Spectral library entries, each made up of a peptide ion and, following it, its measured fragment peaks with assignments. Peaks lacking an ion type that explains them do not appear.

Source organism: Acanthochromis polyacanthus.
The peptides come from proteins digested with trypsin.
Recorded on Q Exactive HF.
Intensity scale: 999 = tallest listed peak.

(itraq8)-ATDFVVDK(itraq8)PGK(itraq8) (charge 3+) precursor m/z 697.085
305.210 601 cleaved tag
376.247 799 b1
451.315 507 y1
477.293 44 b2
508.335 148 y2
519.346 43 y4++
592.320 587 b3
605.390 999 y3
711.393 55 a4
739.390 370 b4
838.458 341 b5
937.531 125 b6
1052.556 385 b7
Confidence in the match: very high

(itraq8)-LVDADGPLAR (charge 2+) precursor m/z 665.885
112.087 33 Imm-R-NH3
158.093 67 y1-NH3
175.119 513 y1
229.130 31 y2-NH3
246.154 22 y2
305.210 238 cleaved tag
390.300 78 a1
418.293 376 b1
496.293 65 y5-NH3
513.314 999 y5
517.361 93 b2
632.392 122 b3
699.376 208 y7
703.424 24 b4
814.410 78 y8
818.459 161 b5
875.473 90 b6
913.472 170 y9
Confidence in the match: very high